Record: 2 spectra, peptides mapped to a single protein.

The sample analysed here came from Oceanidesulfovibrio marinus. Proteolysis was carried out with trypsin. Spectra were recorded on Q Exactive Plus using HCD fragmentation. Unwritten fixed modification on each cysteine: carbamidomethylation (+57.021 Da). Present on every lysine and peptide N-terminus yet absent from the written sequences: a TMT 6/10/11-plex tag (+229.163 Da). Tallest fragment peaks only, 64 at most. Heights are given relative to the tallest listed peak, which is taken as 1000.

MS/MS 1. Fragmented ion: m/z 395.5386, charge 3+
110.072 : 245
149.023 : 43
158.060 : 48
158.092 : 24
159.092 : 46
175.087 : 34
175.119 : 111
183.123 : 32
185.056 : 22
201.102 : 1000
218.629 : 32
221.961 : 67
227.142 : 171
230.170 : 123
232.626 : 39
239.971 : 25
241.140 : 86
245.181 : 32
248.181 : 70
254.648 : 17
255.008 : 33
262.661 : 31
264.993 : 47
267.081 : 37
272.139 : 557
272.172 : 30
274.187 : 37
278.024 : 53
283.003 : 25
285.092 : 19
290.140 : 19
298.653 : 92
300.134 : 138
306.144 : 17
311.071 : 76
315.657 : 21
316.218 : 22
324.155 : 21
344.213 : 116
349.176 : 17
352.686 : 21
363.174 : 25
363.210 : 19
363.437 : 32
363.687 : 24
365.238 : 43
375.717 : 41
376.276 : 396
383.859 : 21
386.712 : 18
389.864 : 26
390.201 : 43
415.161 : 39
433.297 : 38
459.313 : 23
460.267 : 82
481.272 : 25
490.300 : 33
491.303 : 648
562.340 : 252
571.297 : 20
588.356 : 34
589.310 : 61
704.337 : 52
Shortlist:
1) NHDEWVR, firm, 99%
Labelled peaks:
110.072 : 245 (immonium H)
149.023 : 43 (?)
158.060 : 48 (?)
158.092 : 24 (y1-NH3+)
159.092 : 46 (immonium W)
175.087 : 34 (?)
175.119 : 111 (y1+)
183.123 : 32 (?)
185.056 : 22 (?)
201.102 : 1000 (?)
218.629 : 32 (?)
221.961 : 67 (?)
227.142 : 171 (?)
230.170 : 123 (whole tag)
232.626 : 39 (b2-NH3++)
239.971 : 25 (?)
241.140 : 86 (b2++)
245.181 : 32 (?)
248.181 : 70 (?)
254.648 : 17 (?)
255.008 : 33 (?)
262.661 : 31 (?)
264.993 : 47 (?)
267.081 : 37 (?)
272.139 : 557 (?)
272.172 : 30 (?)
274.187 : 37 (y2+)
278.024 : 53 (?)
283.003 : 25 (?)
285.092 : 19 (?)
290.140 : 19 (b3-NH3++)
298.653 : 92 (b3++)
300.134 : 138 (?)
306.144 : 17 (?)
311.071 : 76 (?)
315.657 : 21 (?)
316.218 : 22 (a1+)
324.155 : 21 (?)
344.213 : 116 (b1+)
349.176 : 17 (?)
352.686 : 21 (?)
363.174 : 25 (b4++)
363.210 : 19 (?)
363.437 : 32 (?)
363.687 : 24 (?)
365.238 : 43 (?)
375.717 : 41 (?)
376.276 : 396 (?)
383.859 : 21 (?)
386.712 : 18 (?)
389.864 : 26 (parent-NH3+++)
390.201 : 43 (?)
415.161 : 39 (?)
433.297 : 38 (?)
459.313 : 23 (?)
460.267 : 82 (y3+)
481.272 : 25 (b2+)
490.300 : 33 (?)
491.303 : 648 (?)
562.340 : 252 (?)
571.297 : 20 (y4-H2O+)
588.356 : 34 (?)
589.310 : 61 (y4+)
704.337 : 52 (y5+)

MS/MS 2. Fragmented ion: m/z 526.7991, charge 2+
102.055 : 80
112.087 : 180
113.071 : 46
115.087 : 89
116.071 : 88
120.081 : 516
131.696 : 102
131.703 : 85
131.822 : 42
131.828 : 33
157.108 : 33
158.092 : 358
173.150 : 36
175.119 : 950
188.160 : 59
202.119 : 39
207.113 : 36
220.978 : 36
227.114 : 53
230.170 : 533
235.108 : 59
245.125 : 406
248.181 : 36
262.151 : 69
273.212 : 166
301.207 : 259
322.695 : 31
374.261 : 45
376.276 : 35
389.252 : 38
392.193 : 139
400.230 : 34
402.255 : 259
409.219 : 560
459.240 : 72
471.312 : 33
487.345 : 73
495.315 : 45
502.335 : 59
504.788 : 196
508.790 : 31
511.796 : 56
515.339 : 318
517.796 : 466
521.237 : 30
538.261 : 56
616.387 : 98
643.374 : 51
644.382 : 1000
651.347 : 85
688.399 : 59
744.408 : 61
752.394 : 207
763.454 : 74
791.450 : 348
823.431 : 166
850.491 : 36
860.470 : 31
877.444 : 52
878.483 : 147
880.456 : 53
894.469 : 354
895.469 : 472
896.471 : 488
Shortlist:
1) ATIEFSR, firm, 99%
Labelled peaks:
102.055 : 80 (immonium E)
112.087 : 180 (immonium R-NH3)
113.071 : 46 (?)
115.087 : 89 (?)
116.071 : 88 (?)
120.081 : 516 (immonium F)
131.696 : 102 (?)
131.703 : 85 (?)
131.822 : 42 (?)
131.828 : 33 (?)
157.108 : 33 (y1-H2O+)
158.092 : 358 (y1-NH3+)
173.150 : 36 (?)
175.119 : 950 (y1+)
188.160 : 59 (?)
202.119 : 39 (?)
207.113 : 36 (int(FS-CO))
220.978 : 36 (?)
227.114 : 53 (?)
230.170 : 533 (whole tag)
235.108 : 59 (int(FS))
245.125 : 406 (y2-NH3+)
248.181 : 36 (?)
262.151 : 69 (y2+)
273.212 : 166 (a1+)
301.207 : 259 (b1+)
322.695 : 31 (?)
374.261 : 45 (a2+)
376.276 : 35 (?)
389.252 : 38 (?)
392.193 : 139 (y3-NH3+)
400.230 : 34 (?)
402.255 : 259 (b2+)
409.219 : 560 (y3+)
459.240 : 72 (?)
471.312 : 33 (?)
487.345 : 73 (a3+)
495.315 : 45 (?)
502.335 : 59 (?)
504.788 : 196 (?)
508.790 : 31 (?)
511.796 : 56 (?)
515.339 : 318 (b3+)
517.796 : 466 (parent-H2O++)
521.237 : 30 (y4-NH3+)
538.261 : 56 (y4+)
616.387 : 98 (a4+)
643.374 : 51 (?)
644.382 : 1000 (b4+)
651.347 : 85 (y5+)
688.399 : 59 (?)
744.408 : 61 (?)
752.394 : 207 (y6+)
763.454 : 74 (a5+)
791.450 : 348 (b5+)
823.431 : 166 (?)
850.491 : 36 (a6+)
860.470 : 31 (b6-H2O+)
877.444 : 52 (?)
878.483 : 147 (b6+)
880.456 : 53 (?)
894.469 : 354 (?)
895.469 : 472 (?)
896.471 : 488 (?)

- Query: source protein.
  FAD-binding protein (DQK91_10490, A0A6P1ZFW2).

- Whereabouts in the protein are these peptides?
  NHDEWVR (388-394), ATIEFSR (434-440).

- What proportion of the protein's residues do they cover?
  Coverage 3% (14/463 residues).